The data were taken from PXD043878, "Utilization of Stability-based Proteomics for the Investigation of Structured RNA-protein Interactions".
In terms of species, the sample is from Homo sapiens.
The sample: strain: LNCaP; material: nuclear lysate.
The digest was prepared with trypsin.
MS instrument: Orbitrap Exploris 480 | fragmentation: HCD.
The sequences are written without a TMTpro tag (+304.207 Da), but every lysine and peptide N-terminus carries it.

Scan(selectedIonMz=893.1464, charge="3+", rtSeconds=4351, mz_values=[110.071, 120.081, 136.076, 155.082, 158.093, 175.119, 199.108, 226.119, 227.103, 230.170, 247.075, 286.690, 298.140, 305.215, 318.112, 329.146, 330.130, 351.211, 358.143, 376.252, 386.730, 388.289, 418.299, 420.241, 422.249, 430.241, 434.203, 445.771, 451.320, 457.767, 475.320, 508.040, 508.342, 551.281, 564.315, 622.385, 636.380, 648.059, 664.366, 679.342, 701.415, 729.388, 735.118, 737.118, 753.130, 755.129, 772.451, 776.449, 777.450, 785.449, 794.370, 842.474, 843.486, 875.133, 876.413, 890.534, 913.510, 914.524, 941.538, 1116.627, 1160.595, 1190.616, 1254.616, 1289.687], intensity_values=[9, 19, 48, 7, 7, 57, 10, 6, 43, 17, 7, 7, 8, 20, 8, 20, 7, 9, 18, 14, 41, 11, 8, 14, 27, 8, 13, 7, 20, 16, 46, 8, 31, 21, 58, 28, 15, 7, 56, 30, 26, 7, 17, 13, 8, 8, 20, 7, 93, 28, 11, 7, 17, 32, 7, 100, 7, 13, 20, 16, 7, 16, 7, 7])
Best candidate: DMIILPEM[+15.9949]VGSMVGVYNGK, low, 50%; else DMIILPEMVGSM[+15.9949]VGVYNGK, low, 50%
Precursor neutral mass: 2676.417 Da
Identified fragments, taking the likeliest candidate:
| m/z | ion |
|---|---|
| 890.534 | b5 |
| 777.450 | b4 |
| 664.366 | b3 |
| 136.076 | immonium Y |
| 508.342 | y2 |
| 622.385 | y3 |
| 785.449 | y4 |
| 551.281 | b2 |
| 451.320 | y1 |
| 941.538 | y6 |
| 305.215 | intact tag |
| 1116.627 | b7 |
| 420.241 | b1 |
| 434.203 | int. GVYN |